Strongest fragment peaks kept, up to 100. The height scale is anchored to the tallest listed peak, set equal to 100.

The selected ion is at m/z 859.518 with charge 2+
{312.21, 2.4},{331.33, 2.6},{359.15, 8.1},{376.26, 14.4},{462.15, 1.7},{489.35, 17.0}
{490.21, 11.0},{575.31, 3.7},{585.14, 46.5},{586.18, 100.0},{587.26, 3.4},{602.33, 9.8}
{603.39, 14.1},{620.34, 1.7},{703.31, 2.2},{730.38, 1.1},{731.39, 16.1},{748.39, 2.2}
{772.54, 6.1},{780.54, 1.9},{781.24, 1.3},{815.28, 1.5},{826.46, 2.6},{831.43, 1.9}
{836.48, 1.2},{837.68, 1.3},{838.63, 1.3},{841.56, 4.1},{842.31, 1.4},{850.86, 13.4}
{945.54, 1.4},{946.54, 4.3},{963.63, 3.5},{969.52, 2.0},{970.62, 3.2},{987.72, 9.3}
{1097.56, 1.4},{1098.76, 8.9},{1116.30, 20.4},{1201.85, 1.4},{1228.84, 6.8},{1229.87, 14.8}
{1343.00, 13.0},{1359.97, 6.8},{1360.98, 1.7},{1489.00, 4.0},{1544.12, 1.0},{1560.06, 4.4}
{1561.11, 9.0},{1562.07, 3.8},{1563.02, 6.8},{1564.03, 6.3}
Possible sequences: {"[TMT6plex]-EMLQQSK[Acetyl]ILK[TMT6plex]": "confident"}
Modifications: a TMT 6/10/11-plex tag on the N-terminus, acetylation on K7 and a TMT 6/10/11-plex tag on K10
Theoretical neutral mass: 1717.0214 Da
Bonds covered: 8 of 9
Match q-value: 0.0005
Precursor neutral mass: 1717.021 Da
Order taken from the database: Q5-S6
Fragment ions: 331.33 is a(1), 359.15 is b(1), 376.26 is y(1), 489.35 is y(2), 575.31 is a(3), 585.14 is b(3)-H2O, 602.33 is y(3), 603.39 is b(3), 703.31 is a(4), 731.39 is b(4), 772.54 is y(4), 946.54 is b(6), 970.62 is y(6)-NH3, 987.72 is y(6), 1098.76 is y(7)-NH3 or b(7)-H2O, 1116.30 is b(7), 1228.84 is y(8), 1229.87 is b(8), 1343.00 is b(9), 1359.97 is y(9), 1360.98 is y(9) isotope

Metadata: This one is from Homo sapiens. Paired high grade serous ovarian cancer cell lines taken from three patients before and after acquiring platinum resistance were treated with carboplatin (8 and 24 hours) or vehicle, in biological triplicate, and profiled by multiomics to find pathways linked to resistance. These runs are the acetylome of the cell lines, multiplexed as six TMT-10plex groups, each with a pooled bridge channel. The digesting enzyme was trypsin. Instrument = Orbitrap Fusion; fragmentation = CID. Fragment tolerance: 0.5 m/z.